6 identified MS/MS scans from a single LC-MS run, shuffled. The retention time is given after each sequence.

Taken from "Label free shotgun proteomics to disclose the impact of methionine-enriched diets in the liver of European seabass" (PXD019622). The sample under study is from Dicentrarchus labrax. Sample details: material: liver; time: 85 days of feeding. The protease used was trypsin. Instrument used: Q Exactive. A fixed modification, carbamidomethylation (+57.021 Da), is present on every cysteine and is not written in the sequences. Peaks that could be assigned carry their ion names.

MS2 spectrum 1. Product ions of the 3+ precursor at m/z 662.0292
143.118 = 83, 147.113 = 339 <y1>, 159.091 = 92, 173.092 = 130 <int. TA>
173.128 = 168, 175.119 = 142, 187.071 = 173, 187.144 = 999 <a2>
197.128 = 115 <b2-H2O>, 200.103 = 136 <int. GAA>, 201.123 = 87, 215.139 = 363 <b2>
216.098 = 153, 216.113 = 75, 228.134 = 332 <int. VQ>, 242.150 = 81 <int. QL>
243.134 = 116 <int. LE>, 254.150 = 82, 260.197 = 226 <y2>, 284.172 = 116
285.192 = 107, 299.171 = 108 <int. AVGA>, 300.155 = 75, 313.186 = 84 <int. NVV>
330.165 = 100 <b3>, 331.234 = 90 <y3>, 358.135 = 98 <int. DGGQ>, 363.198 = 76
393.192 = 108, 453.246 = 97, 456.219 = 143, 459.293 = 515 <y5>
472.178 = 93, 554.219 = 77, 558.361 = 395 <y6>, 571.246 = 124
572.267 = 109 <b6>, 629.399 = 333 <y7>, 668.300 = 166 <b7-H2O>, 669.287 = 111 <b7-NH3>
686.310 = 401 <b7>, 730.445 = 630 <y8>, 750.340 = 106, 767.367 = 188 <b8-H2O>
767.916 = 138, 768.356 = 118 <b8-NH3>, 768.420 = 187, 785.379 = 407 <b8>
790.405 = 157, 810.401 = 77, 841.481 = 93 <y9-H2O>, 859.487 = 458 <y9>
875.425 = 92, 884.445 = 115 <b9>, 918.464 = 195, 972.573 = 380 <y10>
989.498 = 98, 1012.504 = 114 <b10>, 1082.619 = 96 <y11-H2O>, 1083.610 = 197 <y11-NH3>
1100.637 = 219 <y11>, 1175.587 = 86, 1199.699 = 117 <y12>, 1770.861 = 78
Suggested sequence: TLDGGQNVVQLETAVGAAIK (0.99)
Elution time: 120.7 minutes

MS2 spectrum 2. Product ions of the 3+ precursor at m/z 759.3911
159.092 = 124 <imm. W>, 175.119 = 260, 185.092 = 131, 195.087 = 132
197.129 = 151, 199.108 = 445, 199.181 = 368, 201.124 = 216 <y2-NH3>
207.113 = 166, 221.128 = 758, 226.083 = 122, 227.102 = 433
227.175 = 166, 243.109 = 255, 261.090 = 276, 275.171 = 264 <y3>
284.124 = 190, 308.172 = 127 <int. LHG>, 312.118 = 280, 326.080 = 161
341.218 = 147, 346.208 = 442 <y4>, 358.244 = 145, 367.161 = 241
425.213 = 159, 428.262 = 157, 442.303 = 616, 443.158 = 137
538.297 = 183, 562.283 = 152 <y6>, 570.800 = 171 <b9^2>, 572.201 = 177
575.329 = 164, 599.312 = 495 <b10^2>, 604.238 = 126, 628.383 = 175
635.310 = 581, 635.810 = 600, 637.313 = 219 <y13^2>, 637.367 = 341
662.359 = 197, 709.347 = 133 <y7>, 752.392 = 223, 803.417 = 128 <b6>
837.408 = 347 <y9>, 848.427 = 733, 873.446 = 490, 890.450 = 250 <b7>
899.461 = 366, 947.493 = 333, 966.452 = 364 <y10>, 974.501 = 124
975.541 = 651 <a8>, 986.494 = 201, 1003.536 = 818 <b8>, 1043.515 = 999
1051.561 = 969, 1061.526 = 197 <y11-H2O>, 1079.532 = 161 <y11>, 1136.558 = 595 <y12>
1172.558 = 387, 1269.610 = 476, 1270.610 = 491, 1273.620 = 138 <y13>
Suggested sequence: WRYPSLSLHGIEGAFSEAGAK (0.90)
Probable second peptide in the scan: TFPEGSFDVIYSR, 2+, precursor 759.37. Ions: y1 175.119, y3 425.213, y4 538.297, y5 637.367, y6 752.392, y7 899.461, y8 986.494, y9 1043.515, y10 1172.558, y11 1269.610
Elution time: 109.0 minutes

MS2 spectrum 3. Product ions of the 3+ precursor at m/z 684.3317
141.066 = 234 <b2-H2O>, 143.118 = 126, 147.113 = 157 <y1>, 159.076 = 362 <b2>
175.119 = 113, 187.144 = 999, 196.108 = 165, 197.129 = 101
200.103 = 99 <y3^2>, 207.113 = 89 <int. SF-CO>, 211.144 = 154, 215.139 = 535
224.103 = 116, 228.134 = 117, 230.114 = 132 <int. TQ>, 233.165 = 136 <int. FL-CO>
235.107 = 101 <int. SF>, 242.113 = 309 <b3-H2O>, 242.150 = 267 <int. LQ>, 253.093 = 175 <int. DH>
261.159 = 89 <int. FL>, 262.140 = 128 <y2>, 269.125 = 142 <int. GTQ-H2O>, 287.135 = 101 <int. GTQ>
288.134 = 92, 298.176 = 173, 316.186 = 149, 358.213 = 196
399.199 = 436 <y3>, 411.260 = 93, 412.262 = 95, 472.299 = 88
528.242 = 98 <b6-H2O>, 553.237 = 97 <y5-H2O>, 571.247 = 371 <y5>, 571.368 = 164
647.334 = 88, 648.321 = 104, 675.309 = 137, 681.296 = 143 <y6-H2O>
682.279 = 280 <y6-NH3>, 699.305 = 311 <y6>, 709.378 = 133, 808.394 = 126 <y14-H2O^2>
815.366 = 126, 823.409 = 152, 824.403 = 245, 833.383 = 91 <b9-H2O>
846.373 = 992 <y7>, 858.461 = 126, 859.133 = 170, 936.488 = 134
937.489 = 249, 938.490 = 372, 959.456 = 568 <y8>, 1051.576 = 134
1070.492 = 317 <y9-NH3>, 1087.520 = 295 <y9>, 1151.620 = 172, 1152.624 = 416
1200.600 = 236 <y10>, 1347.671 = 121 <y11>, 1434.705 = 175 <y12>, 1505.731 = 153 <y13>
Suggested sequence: GTTGTQASFLQLFQGDHDK (0.99)
Elution time: 101.6 minutes

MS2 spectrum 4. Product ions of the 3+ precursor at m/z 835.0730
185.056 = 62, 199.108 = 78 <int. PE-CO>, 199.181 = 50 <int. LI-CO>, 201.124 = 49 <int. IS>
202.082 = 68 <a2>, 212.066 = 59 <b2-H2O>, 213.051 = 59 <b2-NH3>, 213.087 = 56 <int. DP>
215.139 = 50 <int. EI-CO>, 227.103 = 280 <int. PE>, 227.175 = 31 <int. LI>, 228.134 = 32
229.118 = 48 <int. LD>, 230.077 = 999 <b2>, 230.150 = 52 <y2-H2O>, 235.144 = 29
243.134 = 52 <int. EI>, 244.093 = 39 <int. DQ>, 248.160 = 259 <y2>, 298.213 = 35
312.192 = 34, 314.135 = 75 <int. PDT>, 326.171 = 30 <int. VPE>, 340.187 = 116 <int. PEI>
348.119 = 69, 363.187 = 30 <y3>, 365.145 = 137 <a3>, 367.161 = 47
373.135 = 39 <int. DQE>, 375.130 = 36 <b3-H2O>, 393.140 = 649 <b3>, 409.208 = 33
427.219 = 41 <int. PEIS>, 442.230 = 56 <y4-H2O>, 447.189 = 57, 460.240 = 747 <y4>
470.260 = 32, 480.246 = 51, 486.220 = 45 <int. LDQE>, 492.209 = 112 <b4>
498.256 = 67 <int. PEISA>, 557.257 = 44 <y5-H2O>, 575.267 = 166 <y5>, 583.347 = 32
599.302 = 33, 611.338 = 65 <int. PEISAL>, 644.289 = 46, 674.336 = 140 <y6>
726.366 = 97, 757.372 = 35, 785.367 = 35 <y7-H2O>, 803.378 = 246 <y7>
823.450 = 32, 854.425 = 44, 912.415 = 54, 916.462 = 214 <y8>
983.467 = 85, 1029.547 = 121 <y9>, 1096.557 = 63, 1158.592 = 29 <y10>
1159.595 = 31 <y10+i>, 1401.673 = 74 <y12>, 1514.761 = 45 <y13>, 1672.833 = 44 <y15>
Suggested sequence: DNYVPEISALDQELIEVDPDTK (0.99)
Elution time: 145.1 minutes

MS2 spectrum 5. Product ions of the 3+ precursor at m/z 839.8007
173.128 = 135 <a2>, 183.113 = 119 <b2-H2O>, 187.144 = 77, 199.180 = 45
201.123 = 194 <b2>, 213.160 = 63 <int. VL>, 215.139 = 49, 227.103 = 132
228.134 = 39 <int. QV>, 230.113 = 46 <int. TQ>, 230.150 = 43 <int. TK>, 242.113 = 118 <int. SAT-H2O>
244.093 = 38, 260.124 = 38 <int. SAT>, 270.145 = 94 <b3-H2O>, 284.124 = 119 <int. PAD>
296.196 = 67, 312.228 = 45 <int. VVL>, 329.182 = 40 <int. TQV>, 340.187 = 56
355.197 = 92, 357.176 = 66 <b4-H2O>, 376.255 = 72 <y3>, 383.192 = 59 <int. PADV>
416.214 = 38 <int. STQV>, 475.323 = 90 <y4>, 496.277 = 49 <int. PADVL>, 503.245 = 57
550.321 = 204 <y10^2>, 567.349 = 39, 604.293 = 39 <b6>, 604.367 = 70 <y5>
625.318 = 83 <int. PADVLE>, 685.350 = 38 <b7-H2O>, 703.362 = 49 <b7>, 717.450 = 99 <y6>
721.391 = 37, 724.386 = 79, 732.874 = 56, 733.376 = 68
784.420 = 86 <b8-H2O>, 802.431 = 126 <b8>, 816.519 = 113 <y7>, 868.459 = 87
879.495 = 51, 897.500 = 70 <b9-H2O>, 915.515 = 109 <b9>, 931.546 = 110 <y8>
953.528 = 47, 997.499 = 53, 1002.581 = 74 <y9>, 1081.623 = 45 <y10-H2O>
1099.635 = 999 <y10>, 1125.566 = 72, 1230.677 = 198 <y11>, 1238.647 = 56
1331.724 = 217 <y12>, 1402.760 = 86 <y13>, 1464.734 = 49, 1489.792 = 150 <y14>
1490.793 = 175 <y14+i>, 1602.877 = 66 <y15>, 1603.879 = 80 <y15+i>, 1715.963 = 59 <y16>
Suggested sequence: LSSSTQVVLLSATMPADVLEVTKK (0.99)
Elution time: 123.7 minutes

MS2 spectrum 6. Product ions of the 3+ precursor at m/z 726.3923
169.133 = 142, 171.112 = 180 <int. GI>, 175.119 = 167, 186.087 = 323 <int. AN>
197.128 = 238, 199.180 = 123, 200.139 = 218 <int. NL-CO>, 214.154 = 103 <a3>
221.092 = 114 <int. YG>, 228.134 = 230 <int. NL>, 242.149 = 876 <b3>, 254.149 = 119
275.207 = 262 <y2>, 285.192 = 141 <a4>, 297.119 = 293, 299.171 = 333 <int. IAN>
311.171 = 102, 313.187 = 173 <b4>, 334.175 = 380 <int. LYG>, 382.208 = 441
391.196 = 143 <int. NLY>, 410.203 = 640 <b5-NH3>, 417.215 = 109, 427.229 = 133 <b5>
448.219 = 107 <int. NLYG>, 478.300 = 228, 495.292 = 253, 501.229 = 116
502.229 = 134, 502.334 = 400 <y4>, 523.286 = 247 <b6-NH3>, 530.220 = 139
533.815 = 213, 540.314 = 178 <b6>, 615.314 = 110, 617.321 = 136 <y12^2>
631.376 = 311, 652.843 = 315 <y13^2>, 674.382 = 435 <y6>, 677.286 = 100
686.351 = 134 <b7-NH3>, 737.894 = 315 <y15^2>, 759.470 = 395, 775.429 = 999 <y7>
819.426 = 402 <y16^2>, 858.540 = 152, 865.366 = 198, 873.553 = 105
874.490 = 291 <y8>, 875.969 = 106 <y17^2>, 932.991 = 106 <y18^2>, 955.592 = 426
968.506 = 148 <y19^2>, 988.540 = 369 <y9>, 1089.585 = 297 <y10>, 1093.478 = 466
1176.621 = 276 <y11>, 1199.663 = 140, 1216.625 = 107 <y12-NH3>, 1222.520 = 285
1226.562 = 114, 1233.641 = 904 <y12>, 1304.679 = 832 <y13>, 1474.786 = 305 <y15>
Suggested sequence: AGIANLYGIAGSTNVTGDQVKK (0.99)
Elution time: 80.1 minutes